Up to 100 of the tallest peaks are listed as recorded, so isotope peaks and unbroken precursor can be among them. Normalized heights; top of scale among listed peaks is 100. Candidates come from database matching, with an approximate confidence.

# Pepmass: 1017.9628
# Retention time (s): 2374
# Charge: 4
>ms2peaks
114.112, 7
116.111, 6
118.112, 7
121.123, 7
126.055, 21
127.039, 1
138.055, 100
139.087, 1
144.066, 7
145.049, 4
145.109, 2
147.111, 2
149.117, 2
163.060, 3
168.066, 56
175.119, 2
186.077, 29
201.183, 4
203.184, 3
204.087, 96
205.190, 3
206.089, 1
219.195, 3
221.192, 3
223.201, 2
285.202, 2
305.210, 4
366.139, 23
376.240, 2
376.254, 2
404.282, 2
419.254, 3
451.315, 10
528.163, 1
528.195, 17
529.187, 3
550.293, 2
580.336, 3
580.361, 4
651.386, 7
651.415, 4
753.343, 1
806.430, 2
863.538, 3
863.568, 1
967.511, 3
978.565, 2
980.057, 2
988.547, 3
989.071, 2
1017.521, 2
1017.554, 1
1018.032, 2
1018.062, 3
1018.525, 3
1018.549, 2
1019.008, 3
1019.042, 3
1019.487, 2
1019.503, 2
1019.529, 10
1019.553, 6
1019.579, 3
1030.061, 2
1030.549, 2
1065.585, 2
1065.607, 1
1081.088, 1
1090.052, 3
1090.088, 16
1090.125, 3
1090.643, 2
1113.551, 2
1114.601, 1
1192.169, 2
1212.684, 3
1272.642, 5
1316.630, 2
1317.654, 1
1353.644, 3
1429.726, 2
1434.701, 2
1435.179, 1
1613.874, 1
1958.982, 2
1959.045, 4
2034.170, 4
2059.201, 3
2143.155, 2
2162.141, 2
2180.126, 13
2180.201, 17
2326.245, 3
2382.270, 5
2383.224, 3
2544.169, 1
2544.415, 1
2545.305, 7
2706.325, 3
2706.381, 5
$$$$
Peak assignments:
y1 +K[+304.2054]	451.315
y2 +E	580.361
y3 +A	651.386
y5 +LV	863.538
y6 +D	978.565
y7 +S	1065.607
y8 +F	1212.684
b1 +[+304.2054]-N	419.254
b2 +M	550.293
b7	1113.551
ox HexNAc fragment	138.055
ox HexNAc fragment	144.066
ox HexNAc-2H2O	168.066
ox HexNAc-H2O	186.077
ox HexNAc	204.087
ox HexHexNAc	366.139
ox Hex2HexNAc	528.195
Y0(2+)	988.547
Y1(2+)	1090.088
Y3(2+)	1272.642
Y5(2+)	1434.701
Y2	2382.270
Y4	2706.381
cleaved tag	305.210
reporter	114.112
reporter	116.111
reporter	118.112
reporter	121.123
Peptide call: [+304.2054]-NMTLFSDLVAEK[+304.2054] carrying about 2093 Da of N-glycan of unsettled composition
How sure: 90%

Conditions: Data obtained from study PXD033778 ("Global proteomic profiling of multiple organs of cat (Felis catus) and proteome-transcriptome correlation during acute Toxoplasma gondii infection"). The sample comes from Felis catus. Recorded for this sample: time: 7 days post-infection. Digestion was done with trypsin. The instrument was TripleTOF 5600.